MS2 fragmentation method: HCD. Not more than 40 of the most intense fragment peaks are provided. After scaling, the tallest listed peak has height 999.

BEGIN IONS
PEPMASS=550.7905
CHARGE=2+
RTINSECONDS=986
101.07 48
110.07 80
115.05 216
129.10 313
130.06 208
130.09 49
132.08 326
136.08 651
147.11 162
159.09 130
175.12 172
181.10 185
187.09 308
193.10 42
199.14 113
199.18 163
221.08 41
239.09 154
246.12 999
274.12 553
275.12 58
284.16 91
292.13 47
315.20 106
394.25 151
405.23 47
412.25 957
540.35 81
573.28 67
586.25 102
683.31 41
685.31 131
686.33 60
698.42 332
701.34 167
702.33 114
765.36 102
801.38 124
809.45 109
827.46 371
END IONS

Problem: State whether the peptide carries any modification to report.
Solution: No modification to report.

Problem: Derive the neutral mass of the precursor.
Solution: Take the m/z, subtract 1.00728, multiply what remains by 2, and you get 1099.566 Da.

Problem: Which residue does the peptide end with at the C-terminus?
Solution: That is lysine (K).

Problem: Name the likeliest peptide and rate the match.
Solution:
#1 SWEGTKPPAK 99%

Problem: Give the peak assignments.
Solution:
  147.11 y1 +K
  315.20 y3 +PA
  412.25 y4 +P
  540.35 y5 +K
  698.42 y7 +GT
  827.46 y8 +E
  274.12 b2 +SW
  129.10 y1-H2O
  130.09 y1-NH3
  394.25 y4-H2O
  809.45 y8-H2O
  405.23 y8-H2O²⁺
  246.12 a2
  159.09 immonium W

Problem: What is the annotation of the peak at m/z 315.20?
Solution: m/z 315.20 represents y3, namely the last 3 residues (PAK), charge 1+.

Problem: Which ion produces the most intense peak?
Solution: The identity of the m/z 246.12 peak is a2: the first 2 residues (SW), charge 1+, minus CO.

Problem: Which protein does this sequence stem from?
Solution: Breast cancer anti-estrogen resistance protein 1 (BCAR1, P56945), residues 202 to 211.

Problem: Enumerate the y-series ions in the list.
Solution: y1, y3, y4, y5, y7 and y8.